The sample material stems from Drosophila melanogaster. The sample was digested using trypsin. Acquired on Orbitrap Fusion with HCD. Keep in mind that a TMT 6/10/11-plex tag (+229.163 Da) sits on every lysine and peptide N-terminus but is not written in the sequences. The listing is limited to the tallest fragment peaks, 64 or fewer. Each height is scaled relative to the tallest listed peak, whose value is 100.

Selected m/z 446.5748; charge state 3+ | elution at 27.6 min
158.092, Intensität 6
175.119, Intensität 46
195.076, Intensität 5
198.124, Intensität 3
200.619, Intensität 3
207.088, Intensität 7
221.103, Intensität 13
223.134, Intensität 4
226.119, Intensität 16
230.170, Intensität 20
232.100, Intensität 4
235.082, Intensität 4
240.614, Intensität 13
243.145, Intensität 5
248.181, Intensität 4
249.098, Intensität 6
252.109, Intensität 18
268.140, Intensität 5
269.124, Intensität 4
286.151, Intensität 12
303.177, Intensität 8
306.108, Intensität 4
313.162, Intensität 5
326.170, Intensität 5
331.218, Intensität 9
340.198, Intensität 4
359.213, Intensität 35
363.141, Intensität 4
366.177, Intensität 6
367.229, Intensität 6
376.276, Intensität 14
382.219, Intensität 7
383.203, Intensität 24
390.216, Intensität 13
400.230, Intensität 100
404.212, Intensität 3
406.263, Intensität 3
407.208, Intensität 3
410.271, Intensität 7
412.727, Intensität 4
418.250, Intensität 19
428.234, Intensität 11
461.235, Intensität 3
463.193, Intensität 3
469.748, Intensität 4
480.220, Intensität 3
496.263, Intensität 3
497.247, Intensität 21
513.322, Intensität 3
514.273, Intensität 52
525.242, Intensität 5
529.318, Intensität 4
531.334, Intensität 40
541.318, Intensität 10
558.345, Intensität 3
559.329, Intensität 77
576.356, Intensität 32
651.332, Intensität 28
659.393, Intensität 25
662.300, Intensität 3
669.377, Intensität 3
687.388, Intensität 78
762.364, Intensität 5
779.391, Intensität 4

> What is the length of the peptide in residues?
Its length is 9 residues.

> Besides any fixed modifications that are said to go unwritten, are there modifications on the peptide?
No, nothing to report.

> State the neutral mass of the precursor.
By the relation M = (m/z − 1.00728) × 3, M is 1336.703 Da.

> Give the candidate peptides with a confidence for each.
* ESLQHNPQR (prob. 0.99)

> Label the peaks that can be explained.
400.230 = y3, 687.388 = b4, 559.329 = b3, 514.273 = y4, 175.119 = y1, 531.334 = a3, 359.213 = b1, 651.332 = y5, 659.393 = a4, 383.203 = y3-NH3, 497.247 = y4-NH3, 230.170 = whole tag, 418.250 = a2, 252.109 = internal HN, 226.119 = internal PQ, 286.151 = y2-NH3, 428.234 = b2-H2O, 541.318 = b3-H2O, 331.218 = a1, 303.177 = y2, 382.219 = y3-H2O, 158.092 = y1-NH3, 762.364 = y6-NH3, 326.170 = y5++, 412.727 = b5++, 469.748 = b6++, 779.391 = y6, 669.377 = b4-H2O, 404.212 = b5-NH3++, 198.124 = internal PQ-CO, 461.235 = b6-NH3++, 200.619 = y3++, 496.263 = y4-H2O

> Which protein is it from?
GH07049p (Dmel\CG6409, Q9VTC3), residues 261 to 269.